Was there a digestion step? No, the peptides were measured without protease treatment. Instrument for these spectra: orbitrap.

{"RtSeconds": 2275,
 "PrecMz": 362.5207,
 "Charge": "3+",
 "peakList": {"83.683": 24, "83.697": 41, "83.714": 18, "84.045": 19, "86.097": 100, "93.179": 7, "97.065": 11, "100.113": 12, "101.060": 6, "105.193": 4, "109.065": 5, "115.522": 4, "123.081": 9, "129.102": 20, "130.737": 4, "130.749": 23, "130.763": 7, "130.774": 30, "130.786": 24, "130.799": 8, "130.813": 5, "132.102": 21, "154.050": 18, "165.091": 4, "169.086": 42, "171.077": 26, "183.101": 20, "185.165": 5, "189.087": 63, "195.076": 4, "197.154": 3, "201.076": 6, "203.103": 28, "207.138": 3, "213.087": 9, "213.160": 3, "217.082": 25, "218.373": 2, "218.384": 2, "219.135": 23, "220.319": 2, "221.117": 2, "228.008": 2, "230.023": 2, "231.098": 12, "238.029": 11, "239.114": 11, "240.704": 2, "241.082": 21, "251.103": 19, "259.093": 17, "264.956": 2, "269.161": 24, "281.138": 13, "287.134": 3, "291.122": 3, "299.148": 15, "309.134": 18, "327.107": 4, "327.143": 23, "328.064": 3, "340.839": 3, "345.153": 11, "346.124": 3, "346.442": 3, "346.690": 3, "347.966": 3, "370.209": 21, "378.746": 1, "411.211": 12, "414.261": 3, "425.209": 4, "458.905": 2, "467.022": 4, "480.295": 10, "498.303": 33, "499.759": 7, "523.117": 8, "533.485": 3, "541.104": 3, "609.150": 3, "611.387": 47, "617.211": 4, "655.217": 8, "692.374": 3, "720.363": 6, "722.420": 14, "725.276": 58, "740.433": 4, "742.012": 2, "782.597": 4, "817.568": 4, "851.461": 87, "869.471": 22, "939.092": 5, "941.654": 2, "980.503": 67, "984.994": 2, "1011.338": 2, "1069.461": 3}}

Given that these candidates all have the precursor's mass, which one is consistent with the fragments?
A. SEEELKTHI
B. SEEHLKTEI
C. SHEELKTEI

Final answer: A, SEEELKTHI. How many b and y ions match? 10 for A, 6 for B and 2 for C.

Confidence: high, 99%
Peak labels: 86.097 = imm(L/I); 851.461 = y7-H2O; 980.503 = y8-H2O; 189.087 = a2; 611.387 = y5; 498.303 = y4; 217.082 = b2; 269.161 = y2; 869.471 = y7; 370.209 = y3; 132.102 = y1; 84.045 = imm(E-H2O); 722.420 = y6-H2O; 480.295 = y4-H2O; 499.759 = y8²⁺; 740.433 = y6; 346.124 = b3